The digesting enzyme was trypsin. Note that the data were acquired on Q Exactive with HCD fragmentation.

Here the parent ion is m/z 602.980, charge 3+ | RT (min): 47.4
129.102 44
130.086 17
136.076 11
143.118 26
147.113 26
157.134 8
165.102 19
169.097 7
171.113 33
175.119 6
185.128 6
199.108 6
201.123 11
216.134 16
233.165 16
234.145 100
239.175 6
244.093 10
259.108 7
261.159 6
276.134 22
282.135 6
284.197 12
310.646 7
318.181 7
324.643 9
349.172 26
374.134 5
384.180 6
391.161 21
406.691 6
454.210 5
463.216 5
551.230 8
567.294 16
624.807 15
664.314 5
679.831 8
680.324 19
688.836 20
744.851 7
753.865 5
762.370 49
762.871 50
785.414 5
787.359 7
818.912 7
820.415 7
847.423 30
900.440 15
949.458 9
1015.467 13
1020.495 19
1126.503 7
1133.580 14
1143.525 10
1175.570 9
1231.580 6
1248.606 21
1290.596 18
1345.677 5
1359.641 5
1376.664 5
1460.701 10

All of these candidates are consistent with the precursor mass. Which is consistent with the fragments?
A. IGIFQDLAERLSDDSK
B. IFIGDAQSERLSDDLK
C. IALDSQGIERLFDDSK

Selected: A, IGIFQDLAERLSDDSK. b and y ions matched to peaks: 19 for A, 5 for B and 5 for C.

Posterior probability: 99%
Assigned peaks: 129.10 [y1-H2O] | 130.09 [y1-NH3] | 143.12 [a2] | 147.11 [y1] | 157.13 [internal LA-CO] | 171.11 [b2] | 185.13 [internal LA] | 201.12 [internal LS] | 216.13 [y2-H2O] | 233.17 [internal IF-CO] | 234.15 [y2] | 244.09 [internal QD] | 261.16 [internal IF] | 276.13 [internal FQ] | 284.20 [b3] | 318.18 [internal GIF] | 349.17 [y3] | 391.16 [internal FQD] | 551.23 [y5] | 567.29 [y10 2+] | 624.81 [y11 2+] | 664.31 [y6] | 679.83 [y12-H2O 2+] | 680.32 [y12-NH3 2+] | 688.84 [y12 2+] | 762.37 [y13 2+] | 762.87 [y13 2+ isotope] | 818.91 [y14 2+] | 820.42 [y7] | 847.42 [y15 2+] | 949.46 [y8] | 1020.50 [y9] | 1133.58 [y10] | 1231.58 [y11-NH3] | 1248.61 [y11] | 1359.64 [y12-NH3] | 1376.66 [y12]